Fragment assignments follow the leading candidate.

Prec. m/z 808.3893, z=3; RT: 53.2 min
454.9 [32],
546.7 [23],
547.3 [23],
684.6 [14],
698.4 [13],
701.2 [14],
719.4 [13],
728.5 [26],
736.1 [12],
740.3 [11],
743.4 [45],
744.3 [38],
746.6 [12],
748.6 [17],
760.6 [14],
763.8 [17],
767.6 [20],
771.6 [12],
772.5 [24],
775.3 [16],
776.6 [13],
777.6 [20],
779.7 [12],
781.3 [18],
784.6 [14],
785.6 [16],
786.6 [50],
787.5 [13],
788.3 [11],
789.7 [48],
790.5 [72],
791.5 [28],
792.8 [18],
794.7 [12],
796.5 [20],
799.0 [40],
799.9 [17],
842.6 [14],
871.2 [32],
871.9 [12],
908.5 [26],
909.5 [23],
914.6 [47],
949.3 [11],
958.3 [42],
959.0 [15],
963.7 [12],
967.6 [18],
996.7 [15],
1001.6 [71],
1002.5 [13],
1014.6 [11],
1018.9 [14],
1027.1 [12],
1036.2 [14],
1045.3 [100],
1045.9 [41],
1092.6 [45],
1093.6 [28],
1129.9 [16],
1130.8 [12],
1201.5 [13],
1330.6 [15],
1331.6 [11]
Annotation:
| m/z | ion |
|---|---|
| 698.4 | y7 |
| 908.5 | y9 |
| 454.9 | y9++ |
| 1092.6 | y11 |
| 728.5 | y14++ |
| 842.6 | y16++ |
| 871.2 | y17++ |
| 914.6 | y18++ |
| 958.3 | y19++ |
| 1001.6 | y20++ |
| 1045.3 | y21++ |
| 967.6 | b10 |
| 1201.5 | b12 |
| 1330.6 | b13 |
| 1093.6 | y11 13C |
| 1331.6 | b13 13C |
Plausible peptides:
1. YGLSSSSGDISFEPSPIAANGTHK selected as M+1 | 99%
Elemental formula: C105H160N28O38
Calculated monoisotopic mass: 2421.1448 Da
Matched intensity: 35%
Protein: Hexuronic acid methyltransferase AglP (aglP, D4GYG5)
Organism: Haloferax volcanii

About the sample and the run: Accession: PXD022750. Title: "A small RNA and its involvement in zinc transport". Sample source (organism): Haloferax volcanii. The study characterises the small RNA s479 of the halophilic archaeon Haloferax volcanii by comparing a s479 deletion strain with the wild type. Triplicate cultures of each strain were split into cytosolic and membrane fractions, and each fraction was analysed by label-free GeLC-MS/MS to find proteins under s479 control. Conditions of this sample: strain: H66; genotype: wild type; material: cells; extract: cytosolic fraction; medium: Hv-Ca medium with uracil; time: exponential phase (OD650 0.6-0.74). Protease: trypsin. Note that the data were acquired on LTQ Orbitrap Velos with CID fragmentation. Fragments were measured at unit resolution, so match them within 0.5 m/z.